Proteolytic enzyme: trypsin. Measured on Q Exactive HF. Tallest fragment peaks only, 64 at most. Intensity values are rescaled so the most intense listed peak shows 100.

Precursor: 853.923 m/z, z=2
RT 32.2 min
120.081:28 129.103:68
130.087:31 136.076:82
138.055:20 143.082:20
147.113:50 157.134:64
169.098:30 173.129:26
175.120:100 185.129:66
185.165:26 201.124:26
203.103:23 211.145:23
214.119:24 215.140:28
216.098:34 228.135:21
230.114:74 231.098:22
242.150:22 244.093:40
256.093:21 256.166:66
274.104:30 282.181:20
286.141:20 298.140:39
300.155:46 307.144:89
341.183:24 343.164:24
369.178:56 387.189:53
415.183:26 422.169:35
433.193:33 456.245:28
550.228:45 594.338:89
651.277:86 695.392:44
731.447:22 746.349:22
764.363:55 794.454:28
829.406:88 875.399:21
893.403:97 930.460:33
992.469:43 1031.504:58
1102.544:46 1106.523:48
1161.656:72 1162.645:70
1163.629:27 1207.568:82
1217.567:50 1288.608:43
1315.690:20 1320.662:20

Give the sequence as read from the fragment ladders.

From precursor m/z 853.923 and charge 2+, the neutral mass comes to 1705.831 Da.

Take water plus a proton (19.018) as the start and read the y series from the C-terminus:
y1 147.113: +128.095 = K
y2 307.144: +160.031 = C(+57.02)
y3 422.169: +115.025 = D
y4 550.228: +128.059 = Q
y5 651.277: +101.049 = T
y6 764.363: +113.086 = L/I
y7 893.403: +129.040 = E
y8 992.469: +99.066 = V
y9 1106.523: +114.054 = N
y10 1207.568: +101.045 = T
y11 1320.662: +113.094 = L/I
From the last y ion up to MH+: 386.18 = a gap that this step does not resolve

Take a proton (1.007) as the start and read the b series from the N-terminus:
b2 185.129: +184.122 = a gap, perhaps A + L/I
b3 300.155: +115.026 = D
b4 387.189: +87.034 = S

These singly charged ions give only part of the sequence: <gap 184.122>DSLTNVELTQDC[Carbamidomethyl]K. Any L could be I.

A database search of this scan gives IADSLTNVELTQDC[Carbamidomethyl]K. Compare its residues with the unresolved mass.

184.122 Da is IA, whose residues add up to 184.121.
Its calculated mass is 1705.819 Da, and the precursor gives 1705.831.

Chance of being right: 0.99
Peak annotations:
y1: 147.113
y2: 307.144
y3: 422.169
y4: 550.228
y5: 651.277
y6: 764.363
y7: 893.403
y8: 992.469
y9: 1106.523
y10: 1207.568
y11: 1320.662
b2: 185.129
b3: 300.155
b4: 387.189
y1-H2O: 129.103
y1-NH3: 130.087
y6-H2O: 746.349
y7-H2O: 875.399
b4-H2O: 369.178
a2: 157.134
int. ADS-H2O: 256.093
int. ADS: 274.104
int. NVE: 343.164
int. NVEL: 456.245